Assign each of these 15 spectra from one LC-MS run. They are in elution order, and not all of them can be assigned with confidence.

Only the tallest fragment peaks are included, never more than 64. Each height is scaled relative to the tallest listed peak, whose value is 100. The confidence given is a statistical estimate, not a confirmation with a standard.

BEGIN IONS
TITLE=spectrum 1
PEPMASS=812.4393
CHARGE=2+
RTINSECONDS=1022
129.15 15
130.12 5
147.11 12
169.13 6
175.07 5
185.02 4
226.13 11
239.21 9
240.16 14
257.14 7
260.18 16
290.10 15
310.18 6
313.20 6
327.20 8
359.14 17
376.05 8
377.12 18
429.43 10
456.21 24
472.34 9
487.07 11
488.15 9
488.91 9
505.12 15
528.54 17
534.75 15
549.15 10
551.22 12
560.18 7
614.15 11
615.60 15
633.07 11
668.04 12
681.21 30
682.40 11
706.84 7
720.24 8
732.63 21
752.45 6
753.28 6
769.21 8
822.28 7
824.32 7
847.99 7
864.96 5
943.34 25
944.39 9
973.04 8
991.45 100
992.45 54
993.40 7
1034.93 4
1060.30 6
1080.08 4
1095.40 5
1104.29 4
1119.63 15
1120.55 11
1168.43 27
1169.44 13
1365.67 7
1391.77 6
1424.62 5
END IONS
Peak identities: {"147.11": "y1 +K", "260.18": "y2 +I", "359.14": "y3 +V", "456.21": "y4 +P", "681.21": "y6 +PQ", "752.45": "y7 +A", "991.45": "y10 +PAA", "1119.63": "y11 +K", "560.18": "y11²⁺", "668.04": "y13²⁺ +SQ", "175.07": "b2 +SS", "290.10": "b3 +N(+0.98)", "377.12": "b4 +S", "505.12": "b5 +Q", "633.07": "b6 +K", "943.34": "b10", "472.34": "b10²⁺", "1168.43": "b12 +PQ", "129.15": "y1-H2O", "487.07": "b5-H2O", "682.40": "y6 isotope", "944.39": "b10 isotope", "992.45": "y10 isotope", "1120.55": "y11 isotope", "1169.44": "b12 isotope"}
Putative peptide: SSN(+0.98)SQKPAAAPQPVIK - confident, 98%
Molecular formula: C70H118N20O24 | Monoisotopic mass: 1622.8628 Da | Intensity explained: 60% | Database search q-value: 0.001

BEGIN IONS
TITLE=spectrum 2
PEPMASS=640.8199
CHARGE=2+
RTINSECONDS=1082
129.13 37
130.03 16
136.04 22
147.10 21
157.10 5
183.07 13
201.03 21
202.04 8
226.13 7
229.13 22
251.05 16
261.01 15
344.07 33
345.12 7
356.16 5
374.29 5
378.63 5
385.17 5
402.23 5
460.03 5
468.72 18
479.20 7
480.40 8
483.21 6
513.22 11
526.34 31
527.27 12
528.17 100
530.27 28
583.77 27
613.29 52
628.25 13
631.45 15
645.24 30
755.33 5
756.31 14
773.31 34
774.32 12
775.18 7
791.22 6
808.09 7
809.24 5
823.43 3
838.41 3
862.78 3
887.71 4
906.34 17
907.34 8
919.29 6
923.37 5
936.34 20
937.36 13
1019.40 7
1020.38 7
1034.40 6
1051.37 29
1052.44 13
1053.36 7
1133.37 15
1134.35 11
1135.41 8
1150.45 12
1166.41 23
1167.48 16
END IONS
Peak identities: {"147.10": "y1 +K", "261.01": "y2 +N", "374.29": "y3 +L", "530.27": "y4 +R", "645.24": "y5 +D", "773.31": "y6 +Q", "936.34": "y7 +Y", "468.72": "y7²⁺", "1051.37": "y8 +D", "526.34": "y8²⁺", "1166.41": "y9 +D", "583.77": "y9²⁺", "229.13": "b2 +LD", "344.07": "b3 +D", "906.34": "b7", "1019.40": "b8 +L", "1133.37": "b9 +N", "129.13": "y1-H2O", "356.16": "y3-H2O", "513.22": "y4-NH3", "628.25": "y5-NH3", "755.33": "y6-H2O", "756.31": "y6-NH3", "919.29": "y7-NH3", "1034.40": "y8-NH3", "201.03": "a2", "479.20": "a4", "631.45": "p-H2O²⁺", "136.04": "immonium Y", "774.32": "y6 isotope", "907.34": "b7 isotope", "937.36": "y7 isotope", "1052.44": "y8 isotope", "1134.35": "b9 isotope", "1167.48": "y9 isotope"}
Putative peptide: LDDYQDRLNK picked at isotope +1 - confident, 99%
Molecular formula: C54H86N16O20 | Monoisotopic mass: 1278.6204 Da | Intensity explained: 64% | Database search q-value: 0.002

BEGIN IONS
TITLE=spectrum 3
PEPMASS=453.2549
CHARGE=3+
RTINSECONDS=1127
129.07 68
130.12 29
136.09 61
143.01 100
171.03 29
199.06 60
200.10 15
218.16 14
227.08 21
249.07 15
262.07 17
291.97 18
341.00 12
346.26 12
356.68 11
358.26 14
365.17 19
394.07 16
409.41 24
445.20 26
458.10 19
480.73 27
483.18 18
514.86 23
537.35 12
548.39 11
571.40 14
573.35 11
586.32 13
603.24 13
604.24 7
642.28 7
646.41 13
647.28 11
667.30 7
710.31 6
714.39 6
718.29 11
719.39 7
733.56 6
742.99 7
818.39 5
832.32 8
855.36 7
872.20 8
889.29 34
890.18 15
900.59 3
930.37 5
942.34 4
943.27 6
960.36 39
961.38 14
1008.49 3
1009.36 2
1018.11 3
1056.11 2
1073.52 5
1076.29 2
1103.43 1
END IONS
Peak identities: {"218.16": "y2 +AK", "346.26": "y3 +K", "603.24": "y5 +EQ", "718.29": "y6 +D", "832.32": "y7 +N", "889.29": "y8 +G", "445.20": "y8²⁺", "960.36": "y9 +A", "480.73": "y9²⁺", "1073.52": "y10 +I", "537.35": "y10²⁺", "171.03": "b2 +GI", "199.06": "b4²⁺ +LI", "129.07": "y1-H2O", "586.32": "y5-NH3", "942.34": "y9-H2O", "943.27": "y9-NH3", "143.01": "a2", "890.18": "y8 isotope", "961.38": "y9 isotope"}
Putative peptide: GILIAGNDEQKAK picked at isotope +1 - confident, 99%
Molecular formula: C58H101N17O20 | Monoisotopic mass: 1355.7409 Da | Intensity explained: 51% | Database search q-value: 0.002 | Species: Xenopus laevis

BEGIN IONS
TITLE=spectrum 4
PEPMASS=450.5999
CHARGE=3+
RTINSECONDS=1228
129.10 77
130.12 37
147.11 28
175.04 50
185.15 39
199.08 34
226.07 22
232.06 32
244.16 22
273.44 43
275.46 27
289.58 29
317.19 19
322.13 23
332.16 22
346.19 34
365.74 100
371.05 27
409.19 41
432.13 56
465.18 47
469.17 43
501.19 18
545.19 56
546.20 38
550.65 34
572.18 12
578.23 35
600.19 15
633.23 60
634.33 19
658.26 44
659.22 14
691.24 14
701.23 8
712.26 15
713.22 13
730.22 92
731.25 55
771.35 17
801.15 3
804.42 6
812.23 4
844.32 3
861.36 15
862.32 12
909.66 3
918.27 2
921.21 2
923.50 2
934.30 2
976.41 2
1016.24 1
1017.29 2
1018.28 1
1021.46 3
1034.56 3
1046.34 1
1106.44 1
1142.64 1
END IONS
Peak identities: {"175.04": "y1 +R", "232.06": "y2 +G", "432.13": "y4 +AE", "545.19": "y5 +L", "658.26": "y6 +L", "771.35": "y7 +I", "1021.46": "y9 +HI", "465.18": "b4", "578.23": "b5 +I", "289.58": "b5²⁺", "691.24": "b6 +I", "346.19": "b6²⁺", "804.42": "b7 +L", "659.22": "y6 isotope"}
Putative peptide: NGRHIILLAEGR picked at isotope +1 - confident, 99%
Molecular formula: C58H101N21O16 | Monoisotopic mass: 1347.7735 Da | Intensity explained: 30% | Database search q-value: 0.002

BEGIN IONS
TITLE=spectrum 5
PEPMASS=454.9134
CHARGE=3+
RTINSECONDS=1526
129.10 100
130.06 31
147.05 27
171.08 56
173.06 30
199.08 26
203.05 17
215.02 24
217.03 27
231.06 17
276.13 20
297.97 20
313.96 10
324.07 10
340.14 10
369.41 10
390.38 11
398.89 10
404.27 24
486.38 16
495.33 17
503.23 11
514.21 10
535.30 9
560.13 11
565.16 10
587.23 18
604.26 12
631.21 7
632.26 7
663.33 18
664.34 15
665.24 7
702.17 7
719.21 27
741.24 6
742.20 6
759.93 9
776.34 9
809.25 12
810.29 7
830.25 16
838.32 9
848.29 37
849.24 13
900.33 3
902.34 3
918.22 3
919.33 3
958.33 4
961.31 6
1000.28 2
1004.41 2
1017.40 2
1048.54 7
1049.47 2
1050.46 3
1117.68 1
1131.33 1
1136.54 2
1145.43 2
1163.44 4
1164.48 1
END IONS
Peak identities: {"147.05": "y1 +K", "276.13": "y2 +E", "404.27": "y3 +K", "503.23": "y4 +V", "604.26": "y5 +T", "719.21": "y6 +D", "848.29": "y7 +E", "1048.54": "y9 +SI", "1163.44": "y10 +D", "632.26": "y11²⁺ +V", "199.08": "b2 +VV", "514.21": "b5 +DSI", "958.33": "b9", "129.10": "y1-H2O", "587.23": "y5-NH3", "171.08": "a2", "849.24": "y7 isotope", "1049.47": "y9 isotope", "1164.48": "y10 isotope"}
Putative peptide: VVDSIEDTVKEK picked at isotope +1 - confident, 99%
Molecular formula: C58H100N14O23 | Monoisotopic mass: 1360.7086 Da | Intensity explained: 47% | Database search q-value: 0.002 | Species: Xenopus laevis

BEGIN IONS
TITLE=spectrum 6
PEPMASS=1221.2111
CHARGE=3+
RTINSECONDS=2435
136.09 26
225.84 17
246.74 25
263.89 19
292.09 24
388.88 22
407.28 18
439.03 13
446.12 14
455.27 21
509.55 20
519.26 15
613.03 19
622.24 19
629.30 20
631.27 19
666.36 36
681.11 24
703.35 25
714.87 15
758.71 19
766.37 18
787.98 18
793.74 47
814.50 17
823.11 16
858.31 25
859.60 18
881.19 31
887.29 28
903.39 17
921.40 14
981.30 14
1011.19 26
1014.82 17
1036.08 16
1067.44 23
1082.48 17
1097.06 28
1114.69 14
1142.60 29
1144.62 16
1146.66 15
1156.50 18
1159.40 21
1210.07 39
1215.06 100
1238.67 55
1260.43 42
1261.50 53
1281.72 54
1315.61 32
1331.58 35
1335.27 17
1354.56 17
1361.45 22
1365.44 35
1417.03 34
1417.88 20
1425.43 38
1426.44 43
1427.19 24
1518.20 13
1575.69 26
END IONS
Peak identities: {"703.35": "y7", "1260.43": "y13", "1331.58": "y14 +A", "666.36": "y14²⁺", "793.74": "y24³⁺", "1281.72": "y26²⁺ +SP", "1425.43": "y30²⁺", "292.09": "b2 +QY", "455.27": "b3 +Y", "629.30": "y6-NH3", "1082.48": "b10-NH3", "1156.50": "b22-H2O²⁺", "858.31": "y18²⁺ or y9-NH3", "1215.06": "p-H2O³⁺", "136.09": "immonium Y"}
Putative peptide: QYYENLSGGSSPNNPHNSPQSAAPSNSGDGSELAAR picked at isotope +1 - possible, 40%; or QYYENLSGGSSPNNPHNSPQSAAPSN(+0.98)SGDGSELAAR - unlikely, 5%; or other - possible, 55%

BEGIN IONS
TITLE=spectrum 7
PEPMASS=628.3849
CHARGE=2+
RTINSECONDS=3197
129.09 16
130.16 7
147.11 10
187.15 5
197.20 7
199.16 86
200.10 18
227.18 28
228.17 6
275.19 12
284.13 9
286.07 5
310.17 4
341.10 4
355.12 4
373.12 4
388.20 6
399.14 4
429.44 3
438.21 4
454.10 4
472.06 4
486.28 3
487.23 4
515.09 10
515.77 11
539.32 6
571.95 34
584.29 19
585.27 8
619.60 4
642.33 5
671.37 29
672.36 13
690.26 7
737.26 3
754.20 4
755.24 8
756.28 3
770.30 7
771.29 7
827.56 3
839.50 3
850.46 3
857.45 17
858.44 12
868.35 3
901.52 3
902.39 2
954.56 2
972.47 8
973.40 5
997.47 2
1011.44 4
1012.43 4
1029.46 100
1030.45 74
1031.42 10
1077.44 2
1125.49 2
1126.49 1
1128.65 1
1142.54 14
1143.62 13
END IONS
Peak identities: {"147.11": "y1 +K", "275.19": "y2 +K", "388.20": "y3 +I", "487.23": "y4 +V", "584.29": "y5 +P", "671.37": "y6 +S", "770.30": "y7 +V", "857.45": "y8 +S", "429.44": "y8²⁺", "972.47": "y9 +D", "1029.46": "y10 +G", "515.77": "y10²⁺", "1142.54": "y11 +L", "571.95": "y11²⁺", "227.18": "b2 +IL", "284.13": "b3 +G", "399.14": "b4 +D", "486.28": "b5 +S", "868.35": "b9", "129.09": "y1-H2O", "839.50": "y8-H2O", "954.56": "y9-H2O", "1011.44": "y10-H2O", "1125.49": "y11-NH3", "850.46": "b9-H2O", "199.16": "a2", "858.44": "y8 isotope", "973.40": "y9 isotope", "1030.45": "y10 isotope", "1126.49": "y11-NH3 isotope"}
Putative peptide: ILGDSVSPVIKK - confident, 99%
Molecular formula: C57H102N14O17 | Monoisotopic mass: 1254.7547 Da | Intensity explained: 73% | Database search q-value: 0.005 | Peptide ends: one end was not made by the enzyme

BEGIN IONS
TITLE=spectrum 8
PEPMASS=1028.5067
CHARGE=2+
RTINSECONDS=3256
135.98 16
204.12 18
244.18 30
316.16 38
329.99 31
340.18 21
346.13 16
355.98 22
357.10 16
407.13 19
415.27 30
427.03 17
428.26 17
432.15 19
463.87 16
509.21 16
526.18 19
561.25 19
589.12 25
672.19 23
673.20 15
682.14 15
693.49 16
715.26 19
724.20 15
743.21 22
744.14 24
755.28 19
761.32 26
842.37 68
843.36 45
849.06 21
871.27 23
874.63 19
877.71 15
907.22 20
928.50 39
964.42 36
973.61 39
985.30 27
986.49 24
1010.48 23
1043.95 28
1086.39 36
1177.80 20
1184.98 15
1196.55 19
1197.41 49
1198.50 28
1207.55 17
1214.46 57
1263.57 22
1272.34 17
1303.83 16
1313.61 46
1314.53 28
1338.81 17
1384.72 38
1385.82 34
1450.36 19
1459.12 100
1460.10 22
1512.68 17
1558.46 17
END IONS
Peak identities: {"346.13": "y3 +AQK", "589.12": "y5 +N(+0.98)Q", "928.50": "y8 +PLE", "985.30": "y9 +G", "1086.39": "y10 +T", "1214.46": "y11 +Q", "1313.61": "y12 +V", "1384.72": "y13 +A", "1512.68": "y14 +Q", "316.16": "b3 +SPM", "415.27": "b4 +V", "672.19": "b6 +EQ", "743.21": "b7 +A", "842.37": "b8 +V", "1338.81": "b13", "1196.55": "y11-H2O", "526.18": "b5-H2O", "1207.55": "b12-H2O", "715.26": "a7", "843.36": "b8 isotope", "1314.53": "y12 isotope", "1385.82": "y13 isotope"}
Putative peptide: SPMVEQAVQTGPLEN(+0.98)QAQK - possible, 50%; or SPMVEQAVQTGPLENQ(+0.98)AQK - possible, 40%; or SPMVEQAVQTGPLENQAQ(+0.98)K - unlikely, 5%
Too few site-determining ions to place the modification firmly.

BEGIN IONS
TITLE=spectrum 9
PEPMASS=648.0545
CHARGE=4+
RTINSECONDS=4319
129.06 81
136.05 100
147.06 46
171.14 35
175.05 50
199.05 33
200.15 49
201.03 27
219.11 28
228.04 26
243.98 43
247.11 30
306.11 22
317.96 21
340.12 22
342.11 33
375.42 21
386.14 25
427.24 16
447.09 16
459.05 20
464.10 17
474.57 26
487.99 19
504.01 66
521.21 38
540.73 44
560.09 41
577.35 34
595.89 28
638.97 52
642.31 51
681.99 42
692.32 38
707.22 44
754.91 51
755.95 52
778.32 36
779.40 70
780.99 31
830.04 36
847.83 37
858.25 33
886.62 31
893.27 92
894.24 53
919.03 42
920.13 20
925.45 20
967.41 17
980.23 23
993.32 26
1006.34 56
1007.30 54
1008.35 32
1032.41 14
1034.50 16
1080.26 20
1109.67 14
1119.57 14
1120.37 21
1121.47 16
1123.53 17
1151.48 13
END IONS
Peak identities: {"175.05": "y1 +R", "521.21": "y4 +SMK", "707.22": "y6 +GE", "778.32": "y7 +A", "893.27": "y8 +D", "1119.57": "y10 +LL", "595.89": "y11²⁺ +A", "681.99": "y13²⁺ +GD", "1120.37": "y21²⁺", "464.10": "b4", "577.35": "b5 +L", "375.42": "b7²⁺ +GD", "642.31": "b12²⁺", "1034.50": "b20²⁺", "447.09": "b4-NH3 or y8²⁺", "504.01": "y14³⁺ or y9²⁺", "1006.34": "y9 or y19²⁺", "136.05": "immonium Y", "894.24": "y8 isotope"}
Putative peptide: YGKDLGDESNFGDALLDAGESMKR picked at isotope +1 - confident, 98%
Molecular formula: C109H170N30O41S | Monoisotopic mass: 2587.1860 Da | Intensity explained: 36% | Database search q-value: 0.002

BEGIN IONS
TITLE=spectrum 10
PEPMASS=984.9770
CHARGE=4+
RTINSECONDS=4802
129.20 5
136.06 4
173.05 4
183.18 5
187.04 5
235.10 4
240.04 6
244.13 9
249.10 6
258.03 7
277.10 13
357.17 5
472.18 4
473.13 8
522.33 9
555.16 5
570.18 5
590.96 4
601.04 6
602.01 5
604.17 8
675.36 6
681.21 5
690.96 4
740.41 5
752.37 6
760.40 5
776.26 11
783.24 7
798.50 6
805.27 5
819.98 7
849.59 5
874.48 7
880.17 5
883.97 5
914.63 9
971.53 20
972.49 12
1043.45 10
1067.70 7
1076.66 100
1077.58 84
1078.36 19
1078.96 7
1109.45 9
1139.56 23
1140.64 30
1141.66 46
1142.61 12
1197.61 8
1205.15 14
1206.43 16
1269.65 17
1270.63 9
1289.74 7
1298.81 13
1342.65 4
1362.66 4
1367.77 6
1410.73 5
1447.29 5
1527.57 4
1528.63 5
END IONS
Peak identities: {"473.13": "y4", "604.17": "y5 +M", "675.36": "y6 +A", "776.26": "y7 +T", "1043.45": "y10 +PGL", "522.33": "y10²⁺", "783.24": "y15²⁺", "914.63": "y17²⁺ +MM", "971.53": "y18²⁺ +N", "1076.66": "y20²⁺ +PI", "1140.64": "y21²⁺ +E", "1205.15": "y22²⁺ +Q", "1269.65": "y23²⁺ +E", "277.10": "b2 +FE", "244.13": "b4²⁺ +LP", "752.37": "b6 +HQ", "1527.57": "b14", "1447.29": "b26²⁺", "1528.63": "b14 isotope"}
Putative peptide: FELPHQSTGTN(+0.98)QGEQEPINMMRPTPAPGLTAMAVQR picked at isotope +1 - possible, 50%; or FELPHQSTGTNQ(+0.98)GEQEPINMMRPTPAPGLTAMAVQR picked at isotope +1 - unlikely, 25%; or FELPHQSTGTNQGEQ(+0.98)EPINMMRPTPAPGLTAMAVQR picked at isotope +1 - unlikely, 10%; or FELPHQSTGTNQGEQEPIN(+0.98)MMRPTPAPGLTAMAVQR picked at isotope +1 - unlikely, 5%; or other - unlikely, 10%
Species: Xenopus laevis

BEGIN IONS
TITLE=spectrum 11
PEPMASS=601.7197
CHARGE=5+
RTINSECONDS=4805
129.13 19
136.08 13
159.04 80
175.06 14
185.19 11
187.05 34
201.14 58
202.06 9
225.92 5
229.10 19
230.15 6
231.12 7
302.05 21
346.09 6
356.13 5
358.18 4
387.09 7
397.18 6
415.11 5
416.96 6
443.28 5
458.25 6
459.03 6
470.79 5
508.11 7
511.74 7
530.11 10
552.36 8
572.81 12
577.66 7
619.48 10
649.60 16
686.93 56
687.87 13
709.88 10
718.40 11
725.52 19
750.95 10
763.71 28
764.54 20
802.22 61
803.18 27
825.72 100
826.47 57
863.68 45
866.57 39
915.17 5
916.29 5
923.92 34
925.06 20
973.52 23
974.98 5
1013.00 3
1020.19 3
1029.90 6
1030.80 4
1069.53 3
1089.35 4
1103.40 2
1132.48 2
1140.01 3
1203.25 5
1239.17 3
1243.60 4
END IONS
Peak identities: {"175.06": "y1 +R", "508.11": "y4 +GIY", "552.36": "y9²⁺", "750.95": "y13²⁺", "866.57": "y15²⁺ +KC", "923.92": "y16²⁺ +D", "973.52": "y17²⁺ +V", "649.60": "y17³⁺", "1029.90": "y18²⁺ +L", "725.52": "y19³⁺ +D", "763.71": "y20³⁺ +D", "825.72": "y22³⁺ +AD", "863.68": "y23³⁺ +I", "187.05": "b2 +SV", "302.05": "b3 +D", "415.11": "b4 +I", "397.18": "b4-H2O", "1239.17": "b23-H2O²⁺", "159.04": "a2", "1243.60": "a12", "686.93": "y12²⁺ or y18³⁺", "802.22": "y21³⁺ or y14²⁺", "136.08": "immonium Y"}
Putative peptide: SVDIIADDDLVDKCKPGDRVQIVGIYR picked at isotope +2 - confident, 99%
Molecular formula: C130H216N36O43S | Monoisotopic mass: 3001.5543 Da | Intensity explained: 59% | Species: Xenopus laevis

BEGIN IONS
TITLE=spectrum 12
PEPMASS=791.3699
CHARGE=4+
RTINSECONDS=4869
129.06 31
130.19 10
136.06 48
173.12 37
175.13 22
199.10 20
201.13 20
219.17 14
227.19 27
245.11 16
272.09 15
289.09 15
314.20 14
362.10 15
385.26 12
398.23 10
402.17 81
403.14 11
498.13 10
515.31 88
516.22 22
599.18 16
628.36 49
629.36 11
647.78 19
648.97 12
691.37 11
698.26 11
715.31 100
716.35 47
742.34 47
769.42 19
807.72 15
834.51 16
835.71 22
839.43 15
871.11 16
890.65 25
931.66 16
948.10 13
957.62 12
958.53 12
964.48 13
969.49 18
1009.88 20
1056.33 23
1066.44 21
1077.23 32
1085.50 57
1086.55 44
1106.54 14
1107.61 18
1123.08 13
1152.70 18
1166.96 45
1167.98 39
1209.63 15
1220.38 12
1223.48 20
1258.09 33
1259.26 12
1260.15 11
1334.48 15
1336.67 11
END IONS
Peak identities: {"175.13": "y1 +R", "289.09": "y2 +N", "402.17": "y3 +L", "515.31": "y4 +I", "628.36": "y5 +L", "715.31": "y6 +S", "1106.54": "y9 +DYL", "1336.67": "y11 +TE", "834.51": "y14²⁺ +MPC", "1085.50": "y18²⁺", "964.48": "b17²⁺", "272.09": "y2-NH3", "129.06": "a2", "385.26": "b7²⁺ or y3-NH3", "136.06": "immonium Y", "403.14": "y3 isotope", "516.22": "y4 isotope", "629.36": "y5 isotope", "716.35": "y6 isotope"}
Putative peptide: VGTRCC(+47.98)TKPESERMPCTEDYLSLILNR - unlikely, 35%; or VGTRC(+47.98)CTKPESERMPCTEDYLSLILNR - unlikely, 35%; or VGTRCCTKPESERMPC(+47.98)TEDYLSLILNR - unlikely, 10%; or other - unlikely, 20%
Too few site-determining ions to place the modification firmly.
Species: Bos taurus

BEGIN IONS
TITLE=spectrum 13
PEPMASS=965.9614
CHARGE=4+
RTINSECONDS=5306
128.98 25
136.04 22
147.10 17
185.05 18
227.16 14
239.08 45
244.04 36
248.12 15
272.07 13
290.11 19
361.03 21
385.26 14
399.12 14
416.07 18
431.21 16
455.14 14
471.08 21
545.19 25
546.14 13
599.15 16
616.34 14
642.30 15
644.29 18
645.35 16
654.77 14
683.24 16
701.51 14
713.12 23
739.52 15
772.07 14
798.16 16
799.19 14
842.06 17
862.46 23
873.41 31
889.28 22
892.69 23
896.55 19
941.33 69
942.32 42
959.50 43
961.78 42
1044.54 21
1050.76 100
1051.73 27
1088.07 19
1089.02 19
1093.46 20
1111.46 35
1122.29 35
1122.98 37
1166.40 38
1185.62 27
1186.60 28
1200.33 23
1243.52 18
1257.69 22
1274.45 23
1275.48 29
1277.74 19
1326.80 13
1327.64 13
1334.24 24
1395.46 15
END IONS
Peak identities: {"147.10": "y1 +K", "941.33": "y8", "1111.46": "y10 +GI", "1274.45": "y11 +Y", "959.50": "y17²⁺", "1275.48": "y23²⁺", "239.08": "b2 +TH", "455.14": "b4 +TD", "1122.29": "b11", "654.77": "b13²⁺ +SV", "683.24": "b14²⁺ +G", "1243.52": "b24²⁺", "128.98": "y1-H2O", "1093.46": "y10-H2O", "136.04": "immonium Y", "942.32": "y8 isotope"}
Putative peptide: THTDSKPNGPSSVGLDFSLPGFENVYGIPEHADNMK picked at isotope +3 - probable, 85%; or other - unlikely, 15%
Molecular formula: C169H253N45O57S | Monoisotopic mass: 3856.8003 Da | Intensity explained: 31%

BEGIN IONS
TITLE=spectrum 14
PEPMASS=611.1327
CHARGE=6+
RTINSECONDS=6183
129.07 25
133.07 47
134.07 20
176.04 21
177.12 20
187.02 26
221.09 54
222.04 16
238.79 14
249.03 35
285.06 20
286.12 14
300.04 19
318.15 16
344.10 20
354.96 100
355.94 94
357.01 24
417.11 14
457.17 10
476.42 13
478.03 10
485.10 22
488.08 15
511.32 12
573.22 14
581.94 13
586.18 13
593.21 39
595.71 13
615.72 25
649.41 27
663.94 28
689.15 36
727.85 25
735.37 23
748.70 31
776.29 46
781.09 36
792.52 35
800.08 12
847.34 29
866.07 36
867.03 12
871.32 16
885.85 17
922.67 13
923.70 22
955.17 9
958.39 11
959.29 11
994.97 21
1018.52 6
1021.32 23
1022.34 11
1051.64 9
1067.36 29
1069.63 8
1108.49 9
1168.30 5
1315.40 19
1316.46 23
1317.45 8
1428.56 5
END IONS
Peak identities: {"318.15": "y3 +NGK", "417.11": "y4 +V", "663.94": "y11²⁺", "727.85": "y12²⁺ +Q", "792.52": "y13²⁺ +E", "866.07": "y14²⁺ +F", "958.39": "y16²⁺ +AN", "1051.64": "y18²⁺ +DA", "249.03": "b2 +FT", "1428.56": "b13", "1168.30": "b21²⁺", "129.07": "y1-H2O", "187.02": "y2-NH3", "344.10": "b3-H2O", "221.09": "a2", "1315.40": "b12 or y23-H2O²⁺"}
Putative peptide: FTLDCTHPVEDGIMDAANFEQFLHDRIKVNGK picked at isotope +1 - probable, 90%
Molecular formula: C161H246N44O50S2 | Monoisotopic mass: 3659.7501 Da | Intensity explained: 25% | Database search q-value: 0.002

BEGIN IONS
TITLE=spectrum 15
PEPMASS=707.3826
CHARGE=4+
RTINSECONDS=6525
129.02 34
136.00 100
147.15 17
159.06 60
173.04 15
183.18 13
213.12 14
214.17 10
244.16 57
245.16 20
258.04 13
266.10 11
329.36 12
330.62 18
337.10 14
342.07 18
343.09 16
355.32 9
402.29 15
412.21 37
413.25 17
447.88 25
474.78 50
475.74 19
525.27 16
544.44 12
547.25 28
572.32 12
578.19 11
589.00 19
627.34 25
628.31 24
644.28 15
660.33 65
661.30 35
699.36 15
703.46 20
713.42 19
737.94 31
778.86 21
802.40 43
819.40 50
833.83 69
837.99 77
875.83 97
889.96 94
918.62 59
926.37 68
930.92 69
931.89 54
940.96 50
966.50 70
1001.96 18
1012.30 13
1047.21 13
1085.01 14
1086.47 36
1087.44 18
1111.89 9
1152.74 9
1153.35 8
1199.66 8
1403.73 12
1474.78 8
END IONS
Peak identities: {"402.29": "y3 +NLR", "258.04": "y4²⁺ +L", "1086.47": "y9", "1199.66": "y10 +I", "1403.73": "y12 +GF", "1474.78": "y13 +A", "737.94": "y13²⁺", "802.40": "y14²⁺ +E", "837.99": "y15²⁺ +A", "930.92": "y16²⁺ +W", "966.50": "y17²⁺ +A", "1001.96": "y18²⁺ +A", "266.10": "b3 +GHA", "337.10": "b4 +A", "547.25": "b6 +PI", "660.33": "b7 +L", "330.62": "b7²⁺", "412.21": "b8²⁺ +Y", "447.88": "b9²⁺ +A", "136.00": "immonium Y", "159.06": "immonium W", "661.30": "b7 isotope", "1087.44": "y9 isotope"}
Putative peptide: GHAAPILYAAWAEAGFIKQSDLLNLR picked at isotope +1 - confident, 99%
Molecular formula: C131H201N35O35 | Monoisotopic mass: 2824.5024 Da | Intensity explained: 42% | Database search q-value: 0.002 | Species: Xenopus laevis

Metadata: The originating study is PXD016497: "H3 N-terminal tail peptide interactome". Taxonomy: Xenopus laevis. Experimental condition: material: egg extract; extract: biotinylated H3.3 N-terminal tail peptide pull-down, streptavidin beads. The peptides come from proteins digested with trypsin. MS instrument: Orbitrap Fusion | fragmentation: HCD. Fragment masses are of low resolution, good to about 0.5 m/z.